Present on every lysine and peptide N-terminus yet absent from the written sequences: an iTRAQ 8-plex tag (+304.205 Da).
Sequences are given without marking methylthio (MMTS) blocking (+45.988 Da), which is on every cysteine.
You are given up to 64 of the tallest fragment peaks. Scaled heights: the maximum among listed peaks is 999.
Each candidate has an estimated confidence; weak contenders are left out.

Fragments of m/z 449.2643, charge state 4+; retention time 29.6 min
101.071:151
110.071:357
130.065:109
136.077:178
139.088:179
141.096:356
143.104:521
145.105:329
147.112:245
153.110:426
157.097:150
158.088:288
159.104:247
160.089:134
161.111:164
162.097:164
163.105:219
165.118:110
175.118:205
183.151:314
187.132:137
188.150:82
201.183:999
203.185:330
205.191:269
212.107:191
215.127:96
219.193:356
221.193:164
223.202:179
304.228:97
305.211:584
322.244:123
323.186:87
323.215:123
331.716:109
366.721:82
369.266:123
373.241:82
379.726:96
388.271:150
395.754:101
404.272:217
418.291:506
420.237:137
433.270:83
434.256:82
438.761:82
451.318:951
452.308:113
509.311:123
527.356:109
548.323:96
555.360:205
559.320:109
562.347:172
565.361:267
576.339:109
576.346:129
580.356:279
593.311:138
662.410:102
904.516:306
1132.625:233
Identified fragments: 101.071 (imm Q) | 305.211 (whole tag) | 331.716 (y3(2+)) | 379.726 (b4-H2O(2+)) | 451.318 (y1) | 559.320 (b2-NH3) | 565.361 (y2) | 576.339 (b2) | 662.410 (y3) | 904.516 (b5) | 1132.625 (b7)
Rank 1: RDVTQLDPNK (high, 98%)
Molecular formula: C63[13C]14H132N22[15N]2O24
Precursor error: +1.3 ppm
Matched intensity: 22%
Bonds covered: 5 of 9
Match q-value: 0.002
Organism: Homo sapiens
Observed mass: 1793.028 Da

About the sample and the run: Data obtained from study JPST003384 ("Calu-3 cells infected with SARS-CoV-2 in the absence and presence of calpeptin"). The specimen is from Homo sapiens. The sample: strain: Calu-3; material: cells. For digestion, trypsin was used. Spectrometer: TripleTOF 5600.